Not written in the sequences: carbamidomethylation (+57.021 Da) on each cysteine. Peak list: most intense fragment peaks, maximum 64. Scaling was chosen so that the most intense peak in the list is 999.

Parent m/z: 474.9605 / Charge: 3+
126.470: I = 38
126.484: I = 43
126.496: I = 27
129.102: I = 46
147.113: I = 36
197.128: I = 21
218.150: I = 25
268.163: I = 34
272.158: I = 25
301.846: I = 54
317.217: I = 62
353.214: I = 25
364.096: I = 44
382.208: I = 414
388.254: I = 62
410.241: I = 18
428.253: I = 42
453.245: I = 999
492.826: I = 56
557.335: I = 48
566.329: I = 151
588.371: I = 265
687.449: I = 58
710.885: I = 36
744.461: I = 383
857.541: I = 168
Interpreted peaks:
- y1, 147.113
- y2, 218.150
- y3, 317.217
- y4, 388.254
- y6, 588.371
- y8, 744.461
- y9, 857.541
- b2, 197.128
- b3, 268.163
- b4, 382.208
- b5, 453.245
- b6, 566.329
- y1-H2O, 129.102
- internal SLA, 272.158
Match: (+26.02)-LGANAILGVSLAVAK
Reliability: 0.90
Matched intensity: 85%; Bonds covered: 11 of 14; Protein match: Enolase (SMACR_00379, A0A8S8ZQ61); Protein positions: 106-120; Stretches of unproven order: L1-G2, G8-V9, S10-L11

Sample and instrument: The sample is from Sordaria macrospora. Experimental condition: strain: R19027 (wild type); genotype: wild type; genome: PRJNA391581; material: mycelium; time: 7 days; medium: BMM liquid medium; method: trypsin digestion, pH 8. Digestion was done with trypsin.